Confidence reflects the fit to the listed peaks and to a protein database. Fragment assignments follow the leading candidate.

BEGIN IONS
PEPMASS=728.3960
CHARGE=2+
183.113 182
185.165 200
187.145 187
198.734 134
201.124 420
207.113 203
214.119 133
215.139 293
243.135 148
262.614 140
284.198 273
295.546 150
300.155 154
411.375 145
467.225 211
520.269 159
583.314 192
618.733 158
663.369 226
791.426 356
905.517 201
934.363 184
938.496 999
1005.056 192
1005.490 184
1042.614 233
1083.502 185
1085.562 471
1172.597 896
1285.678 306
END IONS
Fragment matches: 663.369: y6, 791.426: y7 +Q, 938.496: y8 +F, 1085.562: y9 +F, 1172.597: y10 +S, 1285.678: y11 +L, 284.198: b3 +GIL, 183.113: LS-H2O internal, 201.124: LS internal
Putative peptide: GILSFFQNTTTVK [99%]
Molecular formula: C67H106N16O20
Theoretical neutral mass: 1454.7769 Da
Precursor error: +0.4 ppm
Intensity explained: 52%
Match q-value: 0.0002

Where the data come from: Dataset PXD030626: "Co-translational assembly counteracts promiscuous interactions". Source organism: Saccharomyces cerevisiae. Sample conditions: material: affinity pull-down eluate. Protein cleavage by trypsin. Spectrometer: Orbitrap Fusion Lumos. The software merged each recognised isotope cluster into one peak at charge 1.